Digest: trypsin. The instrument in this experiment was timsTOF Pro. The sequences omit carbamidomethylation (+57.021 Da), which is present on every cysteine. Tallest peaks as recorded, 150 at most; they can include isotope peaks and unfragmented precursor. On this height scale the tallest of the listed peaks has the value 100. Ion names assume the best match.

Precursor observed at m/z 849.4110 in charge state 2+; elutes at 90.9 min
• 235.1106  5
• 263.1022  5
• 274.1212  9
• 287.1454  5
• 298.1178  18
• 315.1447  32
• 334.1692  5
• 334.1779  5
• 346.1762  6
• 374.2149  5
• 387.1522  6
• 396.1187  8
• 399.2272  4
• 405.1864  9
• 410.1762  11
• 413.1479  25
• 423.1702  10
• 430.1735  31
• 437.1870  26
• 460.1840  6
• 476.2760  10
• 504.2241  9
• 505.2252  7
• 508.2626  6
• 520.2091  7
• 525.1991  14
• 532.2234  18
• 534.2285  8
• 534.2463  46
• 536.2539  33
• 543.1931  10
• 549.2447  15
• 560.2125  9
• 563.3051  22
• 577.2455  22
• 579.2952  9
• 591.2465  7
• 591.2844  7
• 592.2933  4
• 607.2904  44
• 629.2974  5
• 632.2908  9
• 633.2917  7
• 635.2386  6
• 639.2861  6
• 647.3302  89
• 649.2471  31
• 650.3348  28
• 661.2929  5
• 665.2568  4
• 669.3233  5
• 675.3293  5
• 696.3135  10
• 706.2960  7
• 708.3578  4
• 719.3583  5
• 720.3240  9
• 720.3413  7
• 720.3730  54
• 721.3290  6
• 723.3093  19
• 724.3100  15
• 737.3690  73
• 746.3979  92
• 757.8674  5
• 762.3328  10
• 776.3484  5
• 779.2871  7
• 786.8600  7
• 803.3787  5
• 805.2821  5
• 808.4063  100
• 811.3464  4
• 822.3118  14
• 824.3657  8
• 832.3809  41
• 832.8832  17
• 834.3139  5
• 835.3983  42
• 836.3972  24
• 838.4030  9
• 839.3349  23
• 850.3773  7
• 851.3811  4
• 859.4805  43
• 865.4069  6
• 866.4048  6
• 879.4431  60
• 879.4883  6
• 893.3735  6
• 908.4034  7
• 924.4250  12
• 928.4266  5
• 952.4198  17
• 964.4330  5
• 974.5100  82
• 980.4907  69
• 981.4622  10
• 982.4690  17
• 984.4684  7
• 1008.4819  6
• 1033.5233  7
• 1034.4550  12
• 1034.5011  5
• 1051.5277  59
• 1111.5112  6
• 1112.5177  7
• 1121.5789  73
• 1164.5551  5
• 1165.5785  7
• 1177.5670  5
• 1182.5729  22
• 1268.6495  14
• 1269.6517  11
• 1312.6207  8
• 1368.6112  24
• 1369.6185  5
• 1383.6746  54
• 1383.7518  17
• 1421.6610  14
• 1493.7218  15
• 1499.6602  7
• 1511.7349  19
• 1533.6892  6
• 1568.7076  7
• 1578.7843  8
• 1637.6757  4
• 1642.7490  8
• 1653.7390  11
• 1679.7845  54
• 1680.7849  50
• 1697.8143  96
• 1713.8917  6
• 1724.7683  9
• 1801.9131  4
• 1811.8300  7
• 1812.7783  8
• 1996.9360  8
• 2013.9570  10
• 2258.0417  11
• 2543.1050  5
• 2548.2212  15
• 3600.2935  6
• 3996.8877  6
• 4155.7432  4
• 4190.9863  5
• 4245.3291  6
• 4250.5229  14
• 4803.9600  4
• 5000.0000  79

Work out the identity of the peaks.
- 374.2149: y3 +QAR
- 534.2463: y4 +C
- 647.3302: y5 +I
- 746.3979: y6 +V
- 859.4805: y7 +I
- 974.5100: y8 +D
- 1121.5789: y9 +F
- 1268.6495: y10 +F
- 1383.6746: y11 +D
- 1511.7349: y12 +Q
- 315.1447: b2 +WQ
- 430.1735: b3 +D
- 577.2455: b4 +F
- 839.3349: b6 +FD
- 952.4198: b7 +I
- 1493.7218: y12-H2O
- 298.1178: b2-NH3
- 413.1479: b3-NH3
- 560.2125: b4-NH3
- 706.2960: b5-H2O
- 822.3118: b6-NH3
- 1034.4550: b8-NH3
- 549.2447: a4
- 811.3464: a6
- 924.4250: a7
- 1697.8143: precursor
- 525.1991: DFFD internal
- 1269.6517: y10 13C

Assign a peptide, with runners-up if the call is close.
* WQDFFDIVICQAR: high

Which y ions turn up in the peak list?
y3, y4, y5, y6, y7, y8, y9, y10, y11 and y12.

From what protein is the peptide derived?
5'-nucleotidase domain-containing protein 3 (EDS130_LOCUS21798, A0A814RRC1, Adineta ricciae), residues 288 to 300 (shared; other genes: 5).

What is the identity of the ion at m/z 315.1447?
The signal at m/z 315.1447 is annotated b2: the first 2 residues (WQ), charge 1+.